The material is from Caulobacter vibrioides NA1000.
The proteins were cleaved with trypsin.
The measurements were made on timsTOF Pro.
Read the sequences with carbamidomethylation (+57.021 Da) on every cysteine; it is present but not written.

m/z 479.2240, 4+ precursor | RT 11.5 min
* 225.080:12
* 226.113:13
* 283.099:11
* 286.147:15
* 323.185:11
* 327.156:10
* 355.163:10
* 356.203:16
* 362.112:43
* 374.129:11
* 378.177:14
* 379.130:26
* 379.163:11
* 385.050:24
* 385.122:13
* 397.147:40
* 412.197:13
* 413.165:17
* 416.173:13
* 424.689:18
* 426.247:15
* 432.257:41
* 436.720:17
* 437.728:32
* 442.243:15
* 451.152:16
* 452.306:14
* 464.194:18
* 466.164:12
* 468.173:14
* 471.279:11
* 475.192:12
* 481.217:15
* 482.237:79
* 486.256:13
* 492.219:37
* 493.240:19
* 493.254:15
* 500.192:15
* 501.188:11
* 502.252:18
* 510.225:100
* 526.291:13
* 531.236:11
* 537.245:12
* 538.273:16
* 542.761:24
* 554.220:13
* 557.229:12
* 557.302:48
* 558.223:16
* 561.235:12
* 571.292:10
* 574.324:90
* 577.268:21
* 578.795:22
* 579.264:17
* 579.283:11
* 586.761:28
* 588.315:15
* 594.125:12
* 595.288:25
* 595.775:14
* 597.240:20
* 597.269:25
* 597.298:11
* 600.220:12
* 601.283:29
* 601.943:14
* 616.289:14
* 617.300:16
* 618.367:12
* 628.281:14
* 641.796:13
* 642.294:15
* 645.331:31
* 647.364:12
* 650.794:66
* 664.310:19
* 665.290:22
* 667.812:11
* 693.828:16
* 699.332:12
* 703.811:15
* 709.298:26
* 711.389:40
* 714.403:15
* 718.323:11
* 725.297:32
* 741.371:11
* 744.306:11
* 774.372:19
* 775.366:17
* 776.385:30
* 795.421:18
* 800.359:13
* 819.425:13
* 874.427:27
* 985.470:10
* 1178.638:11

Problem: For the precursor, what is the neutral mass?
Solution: 1912.867 Da, obtained as 4 × (m/z − 1.00728).

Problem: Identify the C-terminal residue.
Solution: The residue is arginine (R).

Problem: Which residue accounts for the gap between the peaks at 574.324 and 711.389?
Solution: Between the peaks lies a gap of 137.065, matching histidine (H), for which the residue mass is 137.059.

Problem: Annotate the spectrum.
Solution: 432.257 [y3 +KER]; 574.324 [y5 +AA]; 711.389 [y6 +H]; 356.203 [y6++]; 437.728 [y7++ +Y]; 502.252 [y8++ +E]; 397.147 [b4]; 510.225 [b5 +L]; 597.269 [b6 +S]; 286.147 [y2-H2O]; 557.302 [y5-NH3]; 985.470 [y8-H2O]; 493.240 [y8-H2O++]; 650.794 [y11-NH3++]; 693.828 [y12-H2O++]; 379.130 [b4-H2O]; 492.219 [b5-H2O]; 579.264 [b6-H2O]; 482.237 [a5]

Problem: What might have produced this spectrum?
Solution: SHGDLSENAEYHAAKER
Confidence: 0.99

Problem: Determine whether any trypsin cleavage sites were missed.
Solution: Cleavage did not occur after K15; the total is 1.

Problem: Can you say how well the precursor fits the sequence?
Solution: theoretical_mz=479.2239; error=+0.3 ppm.

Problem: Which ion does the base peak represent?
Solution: m/z 510.225, ion b5, the first 5 residues (SHGDL), charge 1+.